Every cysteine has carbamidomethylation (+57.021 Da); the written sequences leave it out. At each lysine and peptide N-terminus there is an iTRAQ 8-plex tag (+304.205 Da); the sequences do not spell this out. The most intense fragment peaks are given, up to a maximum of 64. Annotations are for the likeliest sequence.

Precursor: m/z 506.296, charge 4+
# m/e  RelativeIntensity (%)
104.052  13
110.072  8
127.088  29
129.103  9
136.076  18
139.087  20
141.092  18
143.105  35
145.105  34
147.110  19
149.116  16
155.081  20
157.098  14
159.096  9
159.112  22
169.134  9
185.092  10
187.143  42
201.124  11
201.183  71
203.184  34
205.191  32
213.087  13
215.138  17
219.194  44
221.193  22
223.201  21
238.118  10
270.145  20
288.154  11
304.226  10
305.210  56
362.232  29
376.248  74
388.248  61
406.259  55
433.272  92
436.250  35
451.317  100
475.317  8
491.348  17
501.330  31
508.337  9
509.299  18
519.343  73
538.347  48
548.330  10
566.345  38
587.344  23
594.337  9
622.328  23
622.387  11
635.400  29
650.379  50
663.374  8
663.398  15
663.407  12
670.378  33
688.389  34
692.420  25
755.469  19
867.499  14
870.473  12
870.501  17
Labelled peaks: internal-SVT-H2O at 270.15, internal-SVT at 288.15, whole tag at 305.21, b1 at 376.25, b2 at 433.27, y1 at 451.32, y7-H2O++ at 509.30, y2 at 538.35, b4 at 587.34, y3 at 635.40, b5-H2O at 670.38, b5 at 688.39, y4 at 692.42, b7-H2O at 870.50
Sequence: AGPGTLSVTIEGPSK
Probability correct: 99%
Modifications: only the fixed ones
Molecular formula: C75[13C]14H152N22[15N]2O28
Backbone bonds with an ion: 8 of 14
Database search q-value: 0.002
Protein match: Calponin-homology (CH) domain-containing protein (FLNB, A0ABI7YC43)
Precursor neutral mass: 2021.155 Da

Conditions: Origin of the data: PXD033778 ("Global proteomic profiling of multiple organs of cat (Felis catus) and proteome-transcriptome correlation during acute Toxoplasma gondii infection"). Species: Felis catus. Sample details: time: 7 days post-infection. Digested with trypsin. Spectra from TripleTOF 5600.